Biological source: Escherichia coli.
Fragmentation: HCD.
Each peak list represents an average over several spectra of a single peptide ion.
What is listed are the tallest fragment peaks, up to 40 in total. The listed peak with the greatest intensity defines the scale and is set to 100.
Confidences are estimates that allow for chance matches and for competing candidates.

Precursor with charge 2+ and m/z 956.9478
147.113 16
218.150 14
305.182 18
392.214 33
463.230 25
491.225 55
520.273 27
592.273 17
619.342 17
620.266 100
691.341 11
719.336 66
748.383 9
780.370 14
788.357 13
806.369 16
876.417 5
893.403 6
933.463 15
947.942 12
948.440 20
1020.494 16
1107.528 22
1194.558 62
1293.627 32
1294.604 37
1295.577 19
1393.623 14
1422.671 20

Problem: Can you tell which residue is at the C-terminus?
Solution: The residue is lysine (K).

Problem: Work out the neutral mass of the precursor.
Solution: A neutral mass of 1911.881 Da follows from (m/z − 1.00728) × 2.

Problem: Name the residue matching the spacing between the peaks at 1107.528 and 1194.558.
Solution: Taking the difference yields 87.030, in agreement with serine (S), residue mass 87.032.

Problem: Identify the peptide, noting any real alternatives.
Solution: Q(pyro)IEHEVSSSGQEVQSSAK
Estimated confidence: 0.99

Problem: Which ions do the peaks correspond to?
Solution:
147.11,y1
218.15,y2
305.18,y3
392.21,y4
463.23,a4
491.23,b4
520.27,y5
592.27,a5
619.34,y6
620.27,b5
691.34,a6
719.34,b6
748.38,y7
780.37,y15++
788.36,b7-H2O
806.37,b7
893.40,b8
933.46,y9
947.94,p-H2O++
948.44,p-NH3++
1020.49,y10
1107.53,y11
1194.56,y12
1293.63,y13
1393.62,b13
1422.67,y14